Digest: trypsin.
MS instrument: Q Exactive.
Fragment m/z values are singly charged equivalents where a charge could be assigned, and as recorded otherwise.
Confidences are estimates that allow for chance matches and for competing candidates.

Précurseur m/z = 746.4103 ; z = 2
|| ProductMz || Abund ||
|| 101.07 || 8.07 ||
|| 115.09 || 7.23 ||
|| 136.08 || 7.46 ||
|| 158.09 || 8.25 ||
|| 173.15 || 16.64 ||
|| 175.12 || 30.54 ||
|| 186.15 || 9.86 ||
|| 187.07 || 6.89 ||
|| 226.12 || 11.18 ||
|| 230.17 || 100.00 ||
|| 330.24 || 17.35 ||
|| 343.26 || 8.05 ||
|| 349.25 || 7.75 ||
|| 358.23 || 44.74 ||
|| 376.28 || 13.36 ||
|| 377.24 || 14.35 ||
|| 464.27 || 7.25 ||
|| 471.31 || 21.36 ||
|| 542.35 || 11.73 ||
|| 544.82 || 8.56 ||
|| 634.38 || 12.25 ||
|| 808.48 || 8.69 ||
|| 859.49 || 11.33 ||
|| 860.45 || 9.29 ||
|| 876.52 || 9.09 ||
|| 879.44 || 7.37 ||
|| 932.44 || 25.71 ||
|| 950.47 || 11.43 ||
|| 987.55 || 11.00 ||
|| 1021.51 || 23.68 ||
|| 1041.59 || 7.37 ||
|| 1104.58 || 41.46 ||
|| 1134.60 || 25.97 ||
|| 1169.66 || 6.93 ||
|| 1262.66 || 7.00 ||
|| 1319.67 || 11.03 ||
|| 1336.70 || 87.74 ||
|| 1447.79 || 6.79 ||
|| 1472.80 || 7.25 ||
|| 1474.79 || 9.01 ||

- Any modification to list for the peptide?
  Yes, a TMT 6/10/11-plex tag on the N-terminus and carbamidomethylation on C6.

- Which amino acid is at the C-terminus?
  R, that is, arginine.

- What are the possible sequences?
  (+229.16)-QIAASC(+57.02)LSTGVR, probability 0.99

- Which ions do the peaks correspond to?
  {"175.12": "y1", "879.44": "y8", "950.47": "y9", "1021.51": "y10", "1134.60": "y11", "358.23": "b1", "471.31": "b2", "542.35": "b3", "860.45": "b6", "158.09": "y1-NH3", "330.24": "a1", "101.07": "imm. Q", "230.17": "whole tag"}

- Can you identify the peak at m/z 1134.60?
  m/z 1134.60 represents y11, namely the last 11 residues (IAASCLSTGVR), charge 1+.